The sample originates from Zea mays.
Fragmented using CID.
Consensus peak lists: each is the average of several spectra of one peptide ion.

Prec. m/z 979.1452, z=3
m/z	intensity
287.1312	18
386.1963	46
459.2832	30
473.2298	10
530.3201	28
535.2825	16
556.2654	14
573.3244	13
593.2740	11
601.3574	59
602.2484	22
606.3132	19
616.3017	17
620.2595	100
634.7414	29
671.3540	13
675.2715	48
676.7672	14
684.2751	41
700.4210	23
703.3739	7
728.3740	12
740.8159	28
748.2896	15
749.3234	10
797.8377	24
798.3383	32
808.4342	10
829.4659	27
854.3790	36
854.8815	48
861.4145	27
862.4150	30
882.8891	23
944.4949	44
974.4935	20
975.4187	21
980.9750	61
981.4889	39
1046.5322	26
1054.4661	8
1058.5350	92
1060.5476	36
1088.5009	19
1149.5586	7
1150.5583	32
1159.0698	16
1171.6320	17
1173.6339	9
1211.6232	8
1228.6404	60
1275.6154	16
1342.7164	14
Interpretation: SGAAVSM[Oxidation]PGMM[Oxidation]DTVLNLGLNDEVAAGLAAK
Estimated confidence: toss-up
Alternative assignments: SGAAVSM[Oxidation]PGM[Oxidation]MDTVLNLGLNDEVAAGLAAK (toss-up)
Same sequence; the site is what is uncertain.
Peak labels (best match):
287.1312	b4+
386.1963	b5+
459.2832	y5+
473.2298	b6+
530.3201	y6+
556.2654	b7-CH4SO+
601.3574	y7+
602.2484	b7-H2O+
606.3132	y13-NH3++
620.2595	b7+
671.3540	y14++
700.4210	y8+
728.3740	y15++
829.4659	y9+
944.4949	y10+
1058.5350	y11+
1149.5586	y23-H2O++
1171.6320	y12+
1211.6232	y13-NH3+
1228.6404	y13+
1275.6154	y25++